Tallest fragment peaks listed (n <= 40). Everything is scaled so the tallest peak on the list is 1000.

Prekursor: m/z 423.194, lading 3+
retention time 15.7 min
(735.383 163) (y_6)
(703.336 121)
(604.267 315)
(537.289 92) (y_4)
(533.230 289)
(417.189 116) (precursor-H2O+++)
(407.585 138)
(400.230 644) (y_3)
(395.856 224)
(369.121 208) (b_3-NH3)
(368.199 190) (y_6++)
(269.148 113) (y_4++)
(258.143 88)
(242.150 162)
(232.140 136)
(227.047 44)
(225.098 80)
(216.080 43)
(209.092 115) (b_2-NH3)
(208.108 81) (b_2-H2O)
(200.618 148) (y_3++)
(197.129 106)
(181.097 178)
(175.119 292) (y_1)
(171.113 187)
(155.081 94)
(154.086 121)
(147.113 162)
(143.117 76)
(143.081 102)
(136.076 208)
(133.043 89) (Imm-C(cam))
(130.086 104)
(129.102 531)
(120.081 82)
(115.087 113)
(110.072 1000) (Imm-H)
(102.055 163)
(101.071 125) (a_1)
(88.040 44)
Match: QPC[Carbamidomethyl]M[Oxidation]PTHPQR, probability 0.90
PTMs: carbamidomethylation on C3 and oxidation on M4
Chemical formula: C51H82N18O16S2
Matched intensity: 46%
Order taken from the database: Q1-M4, P5-T6, P8-Q9

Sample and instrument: Origin (species): Homo sapiens. Proteins were subjected to digestion with trypsin. The fragments were produced by HCD.